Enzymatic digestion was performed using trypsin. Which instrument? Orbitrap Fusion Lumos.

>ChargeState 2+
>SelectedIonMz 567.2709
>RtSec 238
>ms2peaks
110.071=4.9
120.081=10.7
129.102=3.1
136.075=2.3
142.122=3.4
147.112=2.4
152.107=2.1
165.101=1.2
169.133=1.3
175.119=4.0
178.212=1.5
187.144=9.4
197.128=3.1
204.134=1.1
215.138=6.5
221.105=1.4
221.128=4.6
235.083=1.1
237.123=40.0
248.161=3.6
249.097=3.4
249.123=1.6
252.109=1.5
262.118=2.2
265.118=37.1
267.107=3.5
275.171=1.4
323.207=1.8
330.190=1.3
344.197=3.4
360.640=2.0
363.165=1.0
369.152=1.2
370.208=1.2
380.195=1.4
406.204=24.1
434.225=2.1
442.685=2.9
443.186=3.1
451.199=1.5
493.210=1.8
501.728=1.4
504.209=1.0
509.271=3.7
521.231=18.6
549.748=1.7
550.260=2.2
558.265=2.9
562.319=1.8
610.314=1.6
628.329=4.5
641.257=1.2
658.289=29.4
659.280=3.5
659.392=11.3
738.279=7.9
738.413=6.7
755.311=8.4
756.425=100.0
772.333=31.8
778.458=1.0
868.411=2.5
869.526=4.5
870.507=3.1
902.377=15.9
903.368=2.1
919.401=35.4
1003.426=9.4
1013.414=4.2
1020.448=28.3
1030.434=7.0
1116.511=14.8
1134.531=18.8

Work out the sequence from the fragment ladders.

Precursor neutral mass is 1132.527 Da (m/z 567.2709, charge state 2+).

y-ion ladder, read starting at the C-terminus, from H2O plus a proton (19.018):
y1 175.119: +156.101 = R
y? 406.204: +231.085 = a gap that fits A + C(+57.02) (order open)
y? 521.231: +115.027 = D
y? 658.289: +137.058 = H
y? 772.333: +114.044 = N
y? 919.401: +147.068 = F
y? 1020.448: +101.047 = T
From the last y ion up to MH+: 113.09 = L/I

Partial sequence: LTFNHD<231.085>R. I and L are not distinguished.

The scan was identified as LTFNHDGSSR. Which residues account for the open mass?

231.085: GSS, 231.086 by calculation
Calculated mass 1132.526 Da; observed 1132.527 Da.

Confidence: 99%
Fragment assignments: 175.119 = y1, 406.204 = y4, 521.231 = y5, 658.289 = y6, 772.333 = y7, 919.401 = y8, 1020.448 = y9, 215.138 = b2, 504.209 = y5-NH3, 641.257 = y6-NH3, 755.311 = y7-NH3, 902.377 = y8-NH3, 451.199 = y8-H2O^2+, 1003.426 = y9-NH3, 197.128 = b2-H2O, 344.197 = b3-H2O, 187.144 = a2, 558.265 = prec-H2O^2+, 221.128 = internal TF-CO, 249.123 = internal TF, 252.109 = internal NH, 262.118 = internal FN, 363.165 = internal TFN, 110.071 = H immonium, 120.081 = F immonium